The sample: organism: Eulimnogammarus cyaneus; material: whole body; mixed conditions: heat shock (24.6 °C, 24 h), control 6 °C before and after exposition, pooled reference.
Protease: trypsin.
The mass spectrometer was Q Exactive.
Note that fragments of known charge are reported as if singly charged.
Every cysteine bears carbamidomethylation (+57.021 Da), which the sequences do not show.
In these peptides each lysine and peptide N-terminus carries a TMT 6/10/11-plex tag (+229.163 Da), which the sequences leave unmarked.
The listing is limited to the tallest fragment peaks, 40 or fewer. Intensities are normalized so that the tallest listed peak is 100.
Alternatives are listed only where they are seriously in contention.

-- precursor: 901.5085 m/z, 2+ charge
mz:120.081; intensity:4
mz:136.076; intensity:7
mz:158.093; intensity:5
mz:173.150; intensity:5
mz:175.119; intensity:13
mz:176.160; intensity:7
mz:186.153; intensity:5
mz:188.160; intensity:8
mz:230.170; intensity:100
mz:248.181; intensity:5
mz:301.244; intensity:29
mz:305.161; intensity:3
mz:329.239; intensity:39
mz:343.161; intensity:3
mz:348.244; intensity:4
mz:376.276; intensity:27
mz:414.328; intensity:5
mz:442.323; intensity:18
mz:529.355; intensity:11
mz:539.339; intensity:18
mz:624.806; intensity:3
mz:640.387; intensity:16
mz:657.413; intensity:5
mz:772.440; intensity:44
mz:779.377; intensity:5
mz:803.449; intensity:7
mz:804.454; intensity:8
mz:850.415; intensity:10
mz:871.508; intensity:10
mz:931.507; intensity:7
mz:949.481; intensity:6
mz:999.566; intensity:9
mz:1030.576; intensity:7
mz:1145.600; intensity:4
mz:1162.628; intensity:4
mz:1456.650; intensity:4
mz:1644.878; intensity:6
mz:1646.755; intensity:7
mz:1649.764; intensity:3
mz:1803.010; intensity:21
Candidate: VLSQN(+0.98)VQYTYK (confidence 99%)
PTMs: deamidation on N5; Elemental formula: C77[13C]8H134N16[15N]2O24; Share of listed intensity explained: 74%; Precursor neutral mass: 1801.002 Da; Stretches of unproven order: none
Marked peaks:
mz:120.081; intensity:4; ion:?
mz:136.076; intensity:7; ion:immonium Y
mz:158.093; intensity:5; ion:?
mz:173.150; intensity:5; ion:?
mz:175.119; intensity:13; ion:?
mz:176.160; intensity:7; ion:?
mz:186.153; intensity:5; ion:?
mz:188.160; intensity:8; ion:?
mz:230.170; intensity:100; ion:whole tag
mz:248.181; intensity:5; ion:?
mz:301.244; intensity:29; ion:a1
mz:305.161; intensity:3; ion:?
mz:329.239; intensity:39; ion:b1
mz:343.161; intensity:3; ion:int. QN(+0.98)V
mz:348.244; intensity:4; ion:?
mz:376.276; intensity:27; ion:y1
mz:414.328; intensity:5; ion:a2
mz:442.323; intensity:18; ion:b2
mz:529.355; intensity:11; ion:b3
mz:539.339; intensity:18; ion:y2
mz:624.806; intensity:3; ion:?
mz:640.387; intensity:16; ion:y3
mz:657.413; intensity:5; ion:b4
mz:772.440; intensity:44; ion:b5
mz:779.377; intensity:5; ion:?
mz:803.449; intensity:7; ion:y4
mz:804.454; intensity:8; ion:?
mz:850.415; intensity:10; ion:?
mz:871.508; intensity:10; ion:b6
mz:931.507; intensity:7; ion:y5
mz:949.481; intensity:6; ion:?
mz:999.566; intensity:9; ion:b7
mz:1030.576; intensity:7; ion:y6
mz:1145.600; intensity:4; ion:y7
mz:1162.628; intensity:4; ion:b8
mz:1456.650; intensity:4; ion:?
mz:1644.878; intensity:6; ion:?
mz:1646.755; intensity:7; ion:?
mz:1649.764; intensity:3; ion:?
mz:1803.010; intensity:21; ion:?